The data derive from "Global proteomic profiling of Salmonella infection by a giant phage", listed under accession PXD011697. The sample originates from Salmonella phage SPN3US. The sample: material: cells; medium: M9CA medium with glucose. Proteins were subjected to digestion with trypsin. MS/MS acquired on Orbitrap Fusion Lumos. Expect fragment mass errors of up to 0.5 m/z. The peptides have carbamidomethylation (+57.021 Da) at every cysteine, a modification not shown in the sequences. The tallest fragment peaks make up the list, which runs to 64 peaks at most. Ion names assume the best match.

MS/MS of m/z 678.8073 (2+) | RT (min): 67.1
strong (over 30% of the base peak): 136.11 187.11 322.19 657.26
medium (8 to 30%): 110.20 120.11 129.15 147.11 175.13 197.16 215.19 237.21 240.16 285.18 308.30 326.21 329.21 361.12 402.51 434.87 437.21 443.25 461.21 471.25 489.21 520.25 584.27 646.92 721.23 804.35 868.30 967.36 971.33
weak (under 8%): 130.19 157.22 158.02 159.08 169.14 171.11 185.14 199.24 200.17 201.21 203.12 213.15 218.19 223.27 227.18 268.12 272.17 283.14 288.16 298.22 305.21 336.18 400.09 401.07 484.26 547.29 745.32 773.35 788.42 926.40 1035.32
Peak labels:
175.13  y1
322.19  y2
437.21  y3
584.27  y4
721.23  y5
361.12  y5 2+
868.30  y6
434.87  y6 2+
326.21  b3
489.21  b4
773.35  b6
1035.32  b8
158.02  y1-NH3
305.21  y2-NH3
308.30  b3-H2O
471.25  b4-H2O
197.16  a2
298.22  a3
461.21  a4
110.20  immonium H
120.11  immonium F
136.11  immonium Y
Ranking:
* [-17.0265]-QLTYFHM[+15.9949]DFR [near certain]
Calculated mass: 1355.5969 Da | Mass error: +2.3 ppm | Intensity explained: 48% | Cleavages seen: 7 of 9 | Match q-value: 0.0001 | Taxon: Salmonella phage | Neutral mass: 1355.600 Da | Residues the ladder does not order: Q1-T3